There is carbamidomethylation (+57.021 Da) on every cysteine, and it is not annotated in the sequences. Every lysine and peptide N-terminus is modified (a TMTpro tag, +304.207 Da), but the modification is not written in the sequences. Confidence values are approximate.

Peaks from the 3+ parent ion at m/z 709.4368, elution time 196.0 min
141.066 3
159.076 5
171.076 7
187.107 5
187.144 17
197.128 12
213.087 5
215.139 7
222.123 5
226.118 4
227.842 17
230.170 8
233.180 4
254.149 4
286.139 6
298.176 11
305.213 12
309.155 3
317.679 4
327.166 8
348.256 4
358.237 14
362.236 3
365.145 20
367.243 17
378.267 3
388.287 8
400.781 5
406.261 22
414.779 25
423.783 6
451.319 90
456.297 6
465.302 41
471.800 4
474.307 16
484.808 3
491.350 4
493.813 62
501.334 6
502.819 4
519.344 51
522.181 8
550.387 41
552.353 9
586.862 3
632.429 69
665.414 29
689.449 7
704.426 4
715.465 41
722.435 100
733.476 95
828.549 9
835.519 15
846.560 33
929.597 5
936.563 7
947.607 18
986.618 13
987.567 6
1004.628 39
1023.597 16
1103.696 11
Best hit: TILTLTGVSTLGDVK [99%]
Modifications: only the fixed ones | Theoretical neutral mass: 2125.2855 Da | Intensity explained: 69% | Bonds covered: 14 of 14 | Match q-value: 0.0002 | Protein: Glycerol-3-phosphate phosphatase (PGP, A6NDG6) | Location: 276-290 | Order not fixed by the main ion series: none
Fragment matches:
141.066 3 int(TG-H2O)
159.076 5 int(TG)
171.076 7 unknown
187.107 5 int(VS)
187.144 17 int(LT-CO)
197.128 12 int(LT-H2O)
213.087 5 unknown
215.139 7 int(LT)
222.123 5 unknown
226.118 4 unknown
227.842 17 unknown
230.170 8 unknown
233.180 4 unknown
254.149 4 unknown
286.139 6 int(LGD)
298.176 11 unknown
305.213 12 intact tag
309.155 3 unknown
317.679 4 unknown
327.166 8 unknown
348.256 4 unknown
358.237 14 unknown
362.236 3 unknown
365.145 20 unknown
367.243 17 unknown
378.267 3 a(1)
388.287 8 unknown
400.781 5 unknown
406.261 22 b(1)
414.779 25 unknown
423.783 6 unknown
451.319 90 y(1)
456.297 6 unknown
465.302 41 unknown
471.800 4 unknown
474.307 16 unknown
484.808 3 unknown
491.350 4 a(2)
493.813 62 unknown
501.334 6 b(2)-H2O
502.819 4 unknown
519.344 51 b(2)
522.181 8 unknown
550.387 41 y(2)
552.353 9 unknown
586.862 3 unknown
632.429 69 b(3)
665.414 29 y(3)
689.449 7 unknown
704.426 4 y(4)-H2O
715.465 41 b(4)-H2O
722.435 100 y(4)
733.476 95 b(4)
828.549 9 b(5)-H2O
835.519 15 y(5)
846.560 33 b(5)
929.597 5 b(6)-H2O
936.563 7 y(6)
947.607 18 b(6)
986.618 13 b(7)-H2O
987.567 6 unknown
1004.628 39 b(7)
1023.597 16 y(7)
1103.696 11 b(8)

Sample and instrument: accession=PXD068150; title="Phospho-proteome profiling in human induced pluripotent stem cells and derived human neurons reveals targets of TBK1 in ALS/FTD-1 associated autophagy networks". The sample was sourced from Homo sapiens. Sample details: method: TMTpro 18-plex, Orbitrap HCD MS2. The protease here was trypsin. Fragmentation was carried out by HCD.